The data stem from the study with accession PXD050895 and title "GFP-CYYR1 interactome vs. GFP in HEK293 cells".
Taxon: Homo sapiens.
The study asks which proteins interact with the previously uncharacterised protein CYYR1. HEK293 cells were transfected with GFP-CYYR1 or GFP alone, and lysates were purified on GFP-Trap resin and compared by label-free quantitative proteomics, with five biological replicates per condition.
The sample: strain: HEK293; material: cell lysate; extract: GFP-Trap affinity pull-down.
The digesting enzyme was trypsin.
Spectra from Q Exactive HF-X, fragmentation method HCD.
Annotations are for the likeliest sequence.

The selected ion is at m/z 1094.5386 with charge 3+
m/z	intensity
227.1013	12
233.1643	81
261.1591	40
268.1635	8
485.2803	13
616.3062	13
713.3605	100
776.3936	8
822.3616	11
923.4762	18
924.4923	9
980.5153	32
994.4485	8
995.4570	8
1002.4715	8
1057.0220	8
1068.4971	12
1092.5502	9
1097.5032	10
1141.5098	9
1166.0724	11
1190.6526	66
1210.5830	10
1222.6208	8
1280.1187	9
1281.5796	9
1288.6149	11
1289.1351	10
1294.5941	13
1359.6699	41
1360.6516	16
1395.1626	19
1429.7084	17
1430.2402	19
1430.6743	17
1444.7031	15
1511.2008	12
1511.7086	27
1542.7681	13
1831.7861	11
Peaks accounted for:
616.31	y5
713.36	y6
980.52	y9
1190.65	y11
1057.02	y19^2
1092.55	y20^2
1166.07	y21^2
1222.62	y22^2
1280.12	y23^2
1429.71	y26^2
261.16	b2
233.16	a2
268.16	int(PLG)
Rank 1: FIYGNQDLFATSQSKEFDPLGPLPPGWEK
Certainty: 90%
Runners-up: nothing close
Chemical formula: C154H221N35O45 | Monoisotopic mass: 3280.6081 Da | Error: -4.3 ppm | Share of listed intensity explained: 52% | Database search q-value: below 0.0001 | Protein's organism: Homo sapiens | Measured neutral mass: 3280.594 Da